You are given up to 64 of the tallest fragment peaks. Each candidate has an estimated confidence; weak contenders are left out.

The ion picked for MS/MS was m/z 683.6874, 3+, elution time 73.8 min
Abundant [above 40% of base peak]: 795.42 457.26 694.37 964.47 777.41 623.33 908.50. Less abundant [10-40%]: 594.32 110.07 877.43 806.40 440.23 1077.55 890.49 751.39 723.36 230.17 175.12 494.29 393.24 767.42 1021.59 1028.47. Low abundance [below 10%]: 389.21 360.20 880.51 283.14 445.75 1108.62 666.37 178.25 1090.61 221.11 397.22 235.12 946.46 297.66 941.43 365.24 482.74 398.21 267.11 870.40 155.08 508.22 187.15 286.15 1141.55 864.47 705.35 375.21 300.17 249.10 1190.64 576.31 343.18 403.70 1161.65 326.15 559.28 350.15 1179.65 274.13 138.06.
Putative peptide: (tmt)-YTEATLLSAM(ox)EHPGQR, firm
Modifications: a TMT 6/10/11-plex tag on the N-terminus and oxidation on M10; Calculated mass: 2048.0200 Da; Mass error: +9.9 ppm; Share of listed intensity explained: 89%; Bonds covered: 14 of 15; Species: Desulfitobacterium hafniense
Annotation:
m/z 175.12: y1
m/z 360.20: y3
m/z 457.26: y4
m/z 594.32: y5
m/z 297.66: y5++
m/z 723.36: y6
m/z 870.40: y7
m/z 941.43: y8
m/z 1028.47: y9
m/z 1141.55: y10
m/z 393.24: b1
m/z 494.29: b2
m/z 623.33: b3
m/z 694.37: b4
m/z 795.42: b5
m/z 908.50: b6
m/z 1021.59: b7
m/z 1108.62: b8
m/z 1179.65: b9
m/z 286.15: y2-NH3
m/z 343.18: y3-NH3
m/z 440.23: y4-NH3
m/z 705.35: y6-H2O
m/z 806.40: y7-CH4SO
m/z 877.43: y8-CH4SO
m/z 964.47: y9-CH4SO
m/z 1077.55: y10-CH4SO
m/z 1190.64: y11-CH4SO
m/z 777.41: b5-H2O
m/z 890.49: b6-H2O
m/z 1090.61: b8-H2O
m/z 1161.65: b9-H2O
m/z 365.24: a1
m/z 666.37: a4
m/z 767.42: a5
m/z 880.51: a6
m/z 155.08: int(PG)
m/z 235.12: int(HP)
m/z 249.10: int(EH-H2O)
m/z 267.11: int(EH)
m/z 283.14: int(PGQ)
m/z 110.07: immonium H
m/z 230.17: whole tag

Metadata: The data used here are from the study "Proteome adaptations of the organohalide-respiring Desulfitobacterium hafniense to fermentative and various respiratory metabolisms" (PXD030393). Sample organism: Desulfitobacterium hafniense DCB-2. Experimental condition: strain: DCB-2; material: cells; extract: OFF-Gel peptide fraction; fraction: 05. The digest was prepared with trypsin. Instrument: Orbitrap Fusion Lumos, HCD.